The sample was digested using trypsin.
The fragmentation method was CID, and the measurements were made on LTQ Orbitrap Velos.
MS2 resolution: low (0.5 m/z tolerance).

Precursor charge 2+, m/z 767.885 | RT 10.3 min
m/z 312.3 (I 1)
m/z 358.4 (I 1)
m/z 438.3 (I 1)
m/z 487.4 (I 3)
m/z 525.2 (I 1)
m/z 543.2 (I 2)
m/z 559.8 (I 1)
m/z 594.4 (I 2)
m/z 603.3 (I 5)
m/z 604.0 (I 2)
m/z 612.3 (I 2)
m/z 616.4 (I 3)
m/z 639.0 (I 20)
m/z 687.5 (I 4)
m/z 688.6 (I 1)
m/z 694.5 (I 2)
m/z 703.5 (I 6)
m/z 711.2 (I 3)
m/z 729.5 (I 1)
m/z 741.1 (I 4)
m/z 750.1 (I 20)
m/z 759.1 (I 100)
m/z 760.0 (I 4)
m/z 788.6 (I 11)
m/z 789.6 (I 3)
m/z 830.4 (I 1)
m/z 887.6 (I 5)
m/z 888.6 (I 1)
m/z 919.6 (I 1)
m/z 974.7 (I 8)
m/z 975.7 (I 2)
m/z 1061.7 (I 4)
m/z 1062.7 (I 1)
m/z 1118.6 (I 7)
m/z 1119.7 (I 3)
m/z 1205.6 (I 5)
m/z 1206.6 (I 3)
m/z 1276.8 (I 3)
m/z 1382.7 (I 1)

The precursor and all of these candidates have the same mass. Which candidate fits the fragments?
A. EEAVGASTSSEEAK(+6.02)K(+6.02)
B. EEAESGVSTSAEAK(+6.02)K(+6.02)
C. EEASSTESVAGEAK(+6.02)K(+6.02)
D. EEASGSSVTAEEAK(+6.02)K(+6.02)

Option D. Per candidate, the matched b and y ions number 11 for A, 9 for B, 10 for C and 17 for D.

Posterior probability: 99%
Peak identities:
358.4 → y3
487.4 → y4
603.3 → y12(2+)
616.4 → y5
639.0 → y13(2+)
687.5 → y6
688.6 → y6+i
694.5 → y14-H2O(2+)
703.5 → y14(2+)
759.1 → precursor-H2O(2+)
788.6 → y7
789.6 → y7+i
887.6 → y8
888.6 → y8+i
974.7 → y9
975.7 → y9+i
1061.7 → y10
1062.7 → y10+i
1118.6 → y11
1119.7 → y11+i
1205.6 → y12
1206.6 → y12+i
1276.8 → y13
1382.7 → b14